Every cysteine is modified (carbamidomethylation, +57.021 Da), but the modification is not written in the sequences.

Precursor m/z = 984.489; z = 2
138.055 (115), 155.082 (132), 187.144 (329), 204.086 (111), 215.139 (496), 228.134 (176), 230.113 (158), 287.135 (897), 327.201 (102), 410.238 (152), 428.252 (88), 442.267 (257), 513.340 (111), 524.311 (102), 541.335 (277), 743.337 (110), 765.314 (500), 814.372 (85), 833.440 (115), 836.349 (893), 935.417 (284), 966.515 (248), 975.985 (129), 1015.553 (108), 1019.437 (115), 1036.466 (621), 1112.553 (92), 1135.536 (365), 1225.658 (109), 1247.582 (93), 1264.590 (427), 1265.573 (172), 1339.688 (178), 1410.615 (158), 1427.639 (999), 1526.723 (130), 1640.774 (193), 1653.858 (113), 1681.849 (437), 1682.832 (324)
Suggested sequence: not identified

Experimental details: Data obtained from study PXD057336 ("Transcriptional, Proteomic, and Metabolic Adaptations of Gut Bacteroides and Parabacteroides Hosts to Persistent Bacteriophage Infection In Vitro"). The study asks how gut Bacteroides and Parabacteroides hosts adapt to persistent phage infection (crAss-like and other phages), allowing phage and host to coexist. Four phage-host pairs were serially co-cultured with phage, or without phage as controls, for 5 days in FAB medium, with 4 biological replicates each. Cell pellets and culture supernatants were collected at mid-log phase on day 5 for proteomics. Cleaved with trypsin. Acquisition: HCD on Orbitrap Exploris 480.